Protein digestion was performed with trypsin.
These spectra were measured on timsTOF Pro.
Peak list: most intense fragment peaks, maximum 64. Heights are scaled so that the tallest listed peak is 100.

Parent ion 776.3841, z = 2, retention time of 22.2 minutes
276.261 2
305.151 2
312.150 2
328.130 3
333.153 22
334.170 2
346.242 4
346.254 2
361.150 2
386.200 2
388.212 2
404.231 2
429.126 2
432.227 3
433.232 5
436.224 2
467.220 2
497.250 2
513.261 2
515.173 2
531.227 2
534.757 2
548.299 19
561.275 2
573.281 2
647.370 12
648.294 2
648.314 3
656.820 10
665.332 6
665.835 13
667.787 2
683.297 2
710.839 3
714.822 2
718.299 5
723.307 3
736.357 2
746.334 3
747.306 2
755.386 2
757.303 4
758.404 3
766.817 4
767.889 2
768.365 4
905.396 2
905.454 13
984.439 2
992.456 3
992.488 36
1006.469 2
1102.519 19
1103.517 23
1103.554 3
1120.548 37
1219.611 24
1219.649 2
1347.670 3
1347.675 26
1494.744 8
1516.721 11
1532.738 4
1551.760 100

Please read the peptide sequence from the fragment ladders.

Since the precursor at m/z 776.3841 has charge 2+, its neutral mass is 1550.754 Da.

From a start of water plus a proton (19.018), the y ions read from the C-terminal end:
y(n) 346.242: +327.224 = an unresolved gap
y(n) 548.299: +202.057 = a gap that may be D + S (this step gives no order)
y(n) 647.370: +99.071 = V
y(n) 905.454: +258.084 = tentatively E + E
y(n) 992.488: +87.034 = S
y(n) 1120.548: +128.060 = Q
y(n) 1219.611: +99.063 = V
y(n) 1347.675: +128.064 = Q
y(n) 1494.744: +147.069 = F
The last y ion falls 57.02 short of MH+, which corresponds to G

The b ladder begins at 1.007 (a proton) and is read from the N-terminus:
b(n) 333.153: +332.146 = an unresolved gap
b(n) 432.227: +99.074 = V
b(n) 905.396: +473.169 = an unresolved gap

These steps get as far as GFQVQS(258.084 Da)V(202.057 Da)(327.224 Da), leaving the gaps open.

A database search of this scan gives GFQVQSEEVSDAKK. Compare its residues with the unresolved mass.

EE weighs 258.085, for the gap of 258.084.
SD weighs 202.059, for the gap of 202.057.
AKK weighs 327.227, for the gap of 327.224.
Its calculated mass is 1550.758 Da, and the precursor gives 1550.754.

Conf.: near certain, 99%
Peak labels: 333.153 [b3], 346.242 [y3], 404.231 [a4], 432.227 [b4], 548.299 [y5], 647.370 [y6], 665.332 [y12-H2O 2+], 665.835 [y12-NH3 2+], 758.404 [y7-H2O], 905.396 [b8], 905.454 [y8], 992.488 [y9], 1102.519 [y10-H2O], 1103.517 [y10-NH3], 1120.548 [y10], 1219.611 [y11], 1347.675 [y12], 1494.744 [y13], 1551.760 [precursor]